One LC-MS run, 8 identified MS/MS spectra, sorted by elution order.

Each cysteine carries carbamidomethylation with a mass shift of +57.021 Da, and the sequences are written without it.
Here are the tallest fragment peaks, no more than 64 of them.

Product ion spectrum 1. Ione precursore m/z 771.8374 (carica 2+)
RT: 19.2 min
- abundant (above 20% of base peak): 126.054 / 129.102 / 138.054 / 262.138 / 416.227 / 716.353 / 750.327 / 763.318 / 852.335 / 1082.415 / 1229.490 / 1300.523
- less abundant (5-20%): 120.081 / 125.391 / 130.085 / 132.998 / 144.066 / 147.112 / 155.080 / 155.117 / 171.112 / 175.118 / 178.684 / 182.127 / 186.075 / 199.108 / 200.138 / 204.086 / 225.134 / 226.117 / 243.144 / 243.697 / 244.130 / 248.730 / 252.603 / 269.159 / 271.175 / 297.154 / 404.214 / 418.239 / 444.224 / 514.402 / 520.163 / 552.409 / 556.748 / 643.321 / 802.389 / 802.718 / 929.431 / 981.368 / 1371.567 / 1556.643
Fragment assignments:
147.112	y1 +K
262.138	y2 +D
404.214	y4 +AA
852.335	y7 +CCQ
981.368	y8 +E
1082.415	y9 +T
1229.490	y10 +F
1300.523	y11 +A
1371.567	y12 +A
243.144	b2 +(+43.01)-KA
129.102	y1-H2O
130.085	y1-NH3
244.130	y2-H2O
225.134	b2-H2O
226.117	b2-NH3
297.154	b3-NH3
444.224	b4-NH3
763.318	precursor-NH3(2+)
520.163	internal CCQA
120.081	immonium F
Proposed peptide: (+43.01)-KAAFTECCQAADK (99%)
Modifications: carbamylation on the N-terminus

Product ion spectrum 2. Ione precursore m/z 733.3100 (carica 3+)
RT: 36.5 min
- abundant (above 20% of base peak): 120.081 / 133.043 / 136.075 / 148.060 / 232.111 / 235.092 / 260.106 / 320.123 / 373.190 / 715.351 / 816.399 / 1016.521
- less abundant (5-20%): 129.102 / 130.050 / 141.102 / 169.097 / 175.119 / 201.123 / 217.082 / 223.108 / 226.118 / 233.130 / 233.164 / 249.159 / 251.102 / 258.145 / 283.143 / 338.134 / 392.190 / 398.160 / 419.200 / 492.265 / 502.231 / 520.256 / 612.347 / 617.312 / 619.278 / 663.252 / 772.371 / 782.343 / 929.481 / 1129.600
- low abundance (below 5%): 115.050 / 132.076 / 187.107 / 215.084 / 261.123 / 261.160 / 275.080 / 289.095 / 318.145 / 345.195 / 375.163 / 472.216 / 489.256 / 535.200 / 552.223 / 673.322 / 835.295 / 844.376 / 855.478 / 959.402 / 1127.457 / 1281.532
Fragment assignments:
148.060	y1 +E
235.092	y2 +S
398.160	y3 +Y
673.322	y5 +KF
844.376	y7 +GN
959.402	y8 +N(+0.98)
260.106	b2 +CV
373.190	b3 +L
520.256	b4 +F
617.312	b5 +P
130.050	y1-H2O
217.082	y2-H2O
1127.457	y10-NH3
133.043	a1
232.111	a2
345.195	a3
492.265	a4
115.050	internal GG
223.108	internal YS-CO
233.130	internal PY-CO
233.164	internal LF-CO
251.102	internal YS
261.123	internal PY
261.160	internal LF
275.080	internal GGC
289.095	internal CQ
318.145	internal PYG
375.163	internal PYGG
663.252	internal PYGGCQ
120.081	immonium F
136.075	immonium Y
Proposed peptide: CVLFPYGGCQGN(+0.98)GNKFYSE (85%)
Modifications: deamidation on N12
Probable co-eluting peptide: SSYLSLTPEQWR/2 at m/z 733.87, with y1 175.119, b3 338.134, y3 489.256, y5 715.351, y6 816.399, y7 929.481, y8 1016.521, y9 1129.600

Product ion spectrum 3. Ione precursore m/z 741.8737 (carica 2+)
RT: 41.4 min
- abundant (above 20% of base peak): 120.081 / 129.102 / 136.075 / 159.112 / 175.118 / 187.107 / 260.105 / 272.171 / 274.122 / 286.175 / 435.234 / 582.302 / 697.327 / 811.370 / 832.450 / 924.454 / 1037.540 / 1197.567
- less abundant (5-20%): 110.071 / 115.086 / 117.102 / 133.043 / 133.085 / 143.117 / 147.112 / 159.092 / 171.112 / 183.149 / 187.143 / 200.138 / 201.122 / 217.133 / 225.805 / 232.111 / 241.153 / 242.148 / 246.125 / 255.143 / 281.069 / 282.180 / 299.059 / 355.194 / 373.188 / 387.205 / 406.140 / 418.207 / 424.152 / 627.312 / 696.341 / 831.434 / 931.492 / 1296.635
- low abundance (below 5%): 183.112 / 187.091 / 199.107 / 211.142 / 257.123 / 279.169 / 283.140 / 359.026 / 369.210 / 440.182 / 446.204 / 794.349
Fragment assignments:
175.118	y1 +R
272.171	y2 +P
435.234	y3 +Y
582.302	y4 +F
697.327	y5 +N(+0.98)
811.370	y6 +N
924.454	y7 +L
1037.540	y8 +L
1197.567	y9 +C
1296.635	y10 +V
187.107	b2 +SV
286.175	b3 +V
446.204	b4 +C
255.143	y2-NH3
418.207	y3-NH3
794.349	y6-NH3
159.112	a2
232.111	internal VC-CO
246.125	internal CL-CO
260.105	internal VC
274.122	internal CL
373.188	internal VCL
387.205	internal CLL
120.081	immonium F
133.043	immonium C(cam)
136.075	immonium Y
Proposed peptide: SVVCLLNN(+0.98)FYPR (90%); else SVVCLLN(+0.98)NFYPR (5%)
Modifications: deamidation on N8

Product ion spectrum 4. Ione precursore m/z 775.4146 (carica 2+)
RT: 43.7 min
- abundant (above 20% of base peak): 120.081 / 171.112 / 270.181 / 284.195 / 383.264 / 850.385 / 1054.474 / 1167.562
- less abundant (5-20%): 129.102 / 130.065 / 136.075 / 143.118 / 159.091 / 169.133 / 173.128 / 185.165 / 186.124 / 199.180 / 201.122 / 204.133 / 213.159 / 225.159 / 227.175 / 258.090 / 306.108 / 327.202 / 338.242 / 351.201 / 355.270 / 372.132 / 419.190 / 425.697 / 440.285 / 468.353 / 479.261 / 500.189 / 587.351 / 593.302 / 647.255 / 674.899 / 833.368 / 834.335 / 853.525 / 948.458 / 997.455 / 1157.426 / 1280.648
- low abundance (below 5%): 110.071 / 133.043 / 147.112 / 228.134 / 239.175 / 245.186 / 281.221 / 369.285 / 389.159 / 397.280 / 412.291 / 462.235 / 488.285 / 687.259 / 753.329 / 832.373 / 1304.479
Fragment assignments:
147.112	y1 +K
204.133	y2 +G
351.201	y3 +F
479.261	y4 +Q
593.302	y5 +N
753.329	y6 +C
850.385	y7 +P
425.697	y7(2+)
997.455	y8 +F
1054.474	y9 +G
1167.562	y10 +L
1280.648	y11 +I
171.112	b2 +GL
270.181	b3 +V
383.264	b4 +I
129.102	y1-H2O
186.124	y2-H2O
462.235	y4-NH3
143.118	a2
355.270	a4
185.165	internal LV-CO
199.180	internal IL-CO
213.159	internal LV
227.175	internal IL
258.090	internal PC
284.195	internal ILG
372.132	internal PCN
500.189	internal PCNQ
647.255	internal PCNQF
120.081	immonium F
133.043	immonium C(cam)
Proposed peptide: GLVILGFPCNQFGK (99%)
Modifications: only the fixed ones

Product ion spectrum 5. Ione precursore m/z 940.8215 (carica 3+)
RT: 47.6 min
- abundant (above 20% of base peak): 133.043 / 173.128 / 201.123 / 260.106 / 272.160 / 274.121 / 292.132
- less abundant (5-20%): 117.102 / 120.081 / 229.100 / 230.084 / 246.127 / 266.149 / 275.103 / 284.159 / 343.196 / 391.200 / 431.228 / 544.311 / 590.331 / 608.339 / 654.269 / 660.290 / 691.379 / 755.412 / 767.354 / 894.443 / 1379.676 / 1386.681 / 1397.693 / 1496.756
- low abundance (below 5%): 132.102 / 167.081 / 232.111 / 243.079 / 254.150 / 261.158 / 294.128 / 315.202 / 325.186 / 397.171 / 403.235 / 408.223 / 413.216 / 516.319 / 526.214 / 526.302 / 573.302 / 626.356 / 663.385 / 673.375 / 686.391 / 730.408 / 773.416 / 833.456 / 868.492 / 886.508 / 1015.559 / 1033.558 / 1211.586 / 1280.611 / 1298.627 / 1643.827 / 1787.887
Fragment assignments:
132.102	y1 +L
292.132	y2 +C
391.200	y3 +V
1787.887	y17
894.443	y17(2+)
201.123	b2 +TV
272.160	b3 +A
343.196	b4 +A
773.416	b8
886.508	b9 +I
274.121	y2-H2O
254.150	b3-H2O
325.186	b4-H2O
608.339	b7-H2O
755.412	b8-H2O
868.492	b9-H2O
1015.559	b10-H2O
173.128	a2
315.202	a4
232.111	internal VC-CO
260.106	internal VC
261.158	internal FI
266.149	internal PSV-H2O
284.159	internal PSV
397.171	internal PPSD
431.228	internal PSVF
526.214	internal PPSDE
544.311	internal PSVFI
654.269	internal PPSDEQ
691.379	internal PSVFIF
120.081	immonium F
133.043	immonium C(cam)
Proposed peptide: TVAAPSVFIFPPSDEQLKSGTASVVCL (90%)
Modifications: only the fixed ones

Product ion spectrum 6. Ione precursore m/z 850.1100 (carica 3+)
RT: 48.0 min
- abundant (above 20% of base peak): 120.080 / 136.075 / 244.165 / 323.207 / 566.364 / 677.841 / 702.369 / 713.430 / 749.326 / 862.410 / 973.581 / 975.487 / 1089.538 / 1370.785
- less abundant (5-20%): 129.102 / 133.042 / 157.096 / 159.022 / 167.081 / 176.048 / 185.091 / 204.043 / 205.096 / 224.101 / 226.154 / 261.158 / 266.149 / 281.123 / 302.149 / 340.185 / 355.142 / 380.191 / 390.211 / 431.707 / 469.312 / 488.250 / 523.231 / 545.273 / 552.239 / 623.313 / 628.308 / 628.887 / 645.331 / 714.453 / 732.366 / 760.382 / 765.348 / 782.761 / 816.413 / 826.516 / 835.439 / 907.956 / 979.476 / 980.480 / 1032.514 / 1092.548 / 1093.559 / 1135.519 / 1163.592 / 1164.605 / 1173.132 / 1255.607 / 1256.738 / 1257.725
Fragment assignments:
244.165	y2 +PK
469.312	y4 +PK
566.364	y5 +P
713.430	y6 +F
826.516	y7 +L
973.581	y8 +F
1256.738	y11 +PSV
1370.785	y13 +GG
1173.132	y22(2+)
204.043	b1 +(+43.01)-C
129.102	y1-H2O
226.154	y2-H2O
176.048	a1
266.149	internal PAP
323.207	internal PPK
340.185	internal PEL
355.142	internal PPC
523.231	internal PPCPA
120.080	immonium F
133.042	immonium C(cam)
Proposed peptide: (+43.01)-CPPCPAPELLGGPSVFLFPPKPK (90%)
Modifications: carbamylation on the N-terminus

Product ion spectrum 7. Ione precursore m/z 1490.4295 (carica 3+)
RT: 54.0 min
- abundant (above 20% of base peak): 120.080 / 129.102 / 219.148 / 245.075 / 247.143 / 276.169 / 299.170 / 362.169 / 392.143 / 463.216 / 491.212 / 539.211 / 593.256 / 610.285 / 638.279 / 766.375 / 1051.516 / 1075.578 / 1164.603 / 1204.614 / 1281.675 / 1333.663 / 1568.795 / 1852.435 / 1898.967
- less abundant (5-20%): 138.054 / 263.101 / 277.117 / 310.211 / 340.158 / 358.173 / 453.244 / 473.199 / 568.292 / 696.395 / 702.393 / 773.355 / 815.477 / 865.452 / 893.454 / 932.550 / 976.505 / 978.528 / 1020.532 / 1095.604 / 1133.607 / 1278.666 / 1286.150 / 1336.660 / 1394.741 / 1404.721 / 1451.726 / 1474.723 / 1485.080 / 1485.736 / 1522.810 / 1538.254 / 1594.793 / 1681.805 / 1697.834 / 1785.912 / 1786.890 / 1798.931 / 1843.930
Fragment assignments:
932.550	y8
1095.604	y9 +Y
1281.675	y11 +GE
1394.741	y12 +L
1522.810	y13 +Q
1798.931	y15 +FE
1286.150	y21(2+)
1568.795	y26(2+)
1697.834	y28(2+) +EE
1852.435	y31(2+) +PLV
247.143	b2 +VF
362.169	b3 +D
491.212	b4 +E
638.279	b5 +F
766.375	b6 +K
976.505	b8 +PL
1075.578	b9 +V
1204.614	b10 +E
1333.663	b11 +E
1785.912	b15
893.454	b15(2+)
1898.967	b16 +I
1538.254	b25(2+)
1594.793	b26(2+) +L
1843.930	y31-NH3(2+)
473.199	b4-H2O
219.148	a2
463.216	a4
610.285	a5
245.075	internal DE
263.101	internal FD
276.169	internal FK
277.117	internal EF
299.170	internal QLG
310.211	internal PLV
340.158	internal PQN
392.143	internal FDE
453.244	internal PQNL
539.211	internal FDEF
568.292	internal PLVEE
120.080	immonium F
Proposed peptide: VFDEFKPLVEEPQNLIKQNCELFEQLGEYKFQNALLV (90%)
Modifications: only the fixed ones

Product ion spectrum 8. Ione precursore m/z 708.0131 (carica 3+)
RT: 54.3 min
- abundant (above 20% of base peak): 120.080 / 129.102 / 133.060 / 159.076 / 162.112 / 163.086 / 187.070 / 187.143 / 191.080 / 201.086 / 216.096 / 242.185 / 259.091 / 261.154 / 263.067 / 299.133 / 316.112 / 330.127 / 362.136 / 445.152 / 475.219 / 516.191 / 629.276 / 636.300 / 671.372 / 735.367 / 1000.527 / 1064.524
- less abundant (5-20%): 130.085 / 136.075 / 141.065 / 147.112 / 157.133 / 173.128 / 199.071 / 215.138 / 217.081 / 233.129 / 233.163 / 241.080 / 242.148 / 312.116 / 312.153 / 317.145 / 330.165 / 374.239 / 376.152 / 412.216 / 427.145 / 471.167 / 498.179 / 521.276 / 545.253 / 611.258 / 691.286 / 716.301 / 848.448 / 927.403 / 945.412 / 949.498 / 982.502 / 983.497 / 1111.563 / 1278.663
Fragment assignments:
133.060	y1 +N
261.154	y2 +K
374.239	y3 +I
521.276	y4 +M(+15.99)
636.300	y5 +D
735.367	y6 +V
848.448	y7 +I
949.498	y8 +T
1064.524	y9 +D
1278.663	y11 +TI
187.070	b2 +DA
316.112	b3 +E
445.152	b4 +E
516.191	b5 +A
629.276	b6 +I
716.301	b7 +S
945.412	b9 +QT
671.372	y6-CH4SO
1000.527	y9-CH4SO
427.145	b4-H2O
498.179	b5-H2O
611.258	b6-H2O
927.403	b9-H2O
159.076	a2
187.143	internal TI-CO
199.071	internal DT-H2O
201.086	internal AE
215.138	internal TI
216.096	internal SQ
217.081	internal DT
241.080	internal EE-H2O
242.185	internal IK
259.091	internal EE
263.067	internal DM(+15.99)
299.133	internal SQT-H2O
312.116	internal AEE-H2O
312.153	internal TID-H2O
317.145	internal SQT
330.127	internal AEE
330.165	internal TID
362.136	internal VDM(+15.99)
376.152	internal DM(+15.99)I
475.219	internal IVDM(+15.99)
Proposed peptide: DAEEAISQTIDTIVDM(+15.99)IKN (99%)
Modifications: oxidation on M16

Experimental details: The sample derives from Homo sapiens. Experimental condition: material: urine; clinical group: healthy; extract: protein fraction (ultrafiltration retentate, digested); fraction: fraction 3-5; method: LC-MS/MS, Q Exactive. The experiment used HCD for fragmentation.